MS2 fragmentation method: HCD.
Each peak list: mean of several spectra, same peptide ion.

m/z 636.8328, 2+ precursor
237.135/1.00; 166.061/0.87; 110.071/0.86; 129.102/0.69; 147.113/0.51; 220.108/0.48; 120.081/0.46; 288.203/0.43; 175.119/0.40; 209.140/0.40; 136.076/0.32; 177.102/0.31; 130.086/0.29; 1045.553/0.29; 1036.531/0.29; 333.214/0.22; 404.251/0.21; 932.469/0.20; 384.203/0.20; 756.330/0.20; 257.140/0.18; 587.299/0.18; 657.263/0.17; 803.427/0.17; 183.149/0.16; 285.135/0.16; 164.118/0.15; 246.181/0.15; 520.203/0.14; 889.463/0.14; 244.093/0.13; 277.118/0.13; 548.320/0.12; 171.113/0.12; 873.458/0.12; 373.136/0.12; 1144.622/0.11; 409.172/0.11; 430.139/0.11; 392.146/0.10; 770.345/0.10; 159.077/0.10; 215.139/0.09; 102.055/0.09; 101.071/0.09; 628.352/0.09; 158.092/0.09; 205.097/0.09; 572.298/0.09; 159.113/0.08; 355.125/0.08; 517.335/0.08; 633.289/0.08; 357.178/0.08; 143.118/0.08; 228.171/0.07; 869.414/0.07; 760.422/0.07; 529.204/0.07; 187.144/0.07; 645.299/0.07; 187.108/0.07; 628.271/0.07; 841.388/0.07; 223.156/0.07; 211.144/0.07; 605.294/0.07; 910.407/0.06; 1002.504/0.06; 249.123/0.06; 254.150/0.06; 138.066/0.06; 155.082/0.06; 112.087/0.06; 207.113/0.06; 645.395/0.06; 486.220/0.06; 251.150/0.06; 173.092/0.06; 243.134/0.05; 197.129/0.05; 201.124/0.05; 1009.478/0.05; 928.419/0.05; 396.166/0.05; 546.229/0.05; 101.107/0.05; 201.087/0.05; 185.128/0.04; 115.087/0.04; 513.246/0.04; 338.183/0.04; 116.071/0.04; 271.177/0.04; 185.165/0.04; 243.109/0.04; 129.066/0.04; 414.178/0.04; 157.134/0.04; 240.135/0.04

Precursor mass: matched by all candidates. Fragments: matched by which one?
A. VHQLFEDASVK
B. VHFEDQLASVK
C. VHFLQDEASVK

Selected: B, VHFEDQLASVK.

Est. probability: 0.99
Annotation:
mz,ion
101.071,Imm-Q
101.107,Imm-K
102.055,Imm-E
110.071,Imm-H
120.081,Imm-F
129.102,y1-H2O
130.086,y1-NH3
147.113,y1
209.140,a2
228.171,y2-H2O
237.135,b2
246.181,y2
333.214,y3
355.125,internal-EDQ-H2O
357.178,internal-DQL
373.136,internal-EDQ
384.203,b3
392.146,internal-FED
396.166,internal-HFE-H2O
404.251,y4
414.178,internal-HFE
486.220,internal-EDQL
513.246,b4
517.335,y5
520.203,internal-FEDQ
529.204,internal-HFED
587.299,y10 2+
628.271,b5
645.395,y6
756.330,b6
760.422,y7
869.414,b7
889.463,y8
1009.478,b9-H2O
1036.531,y9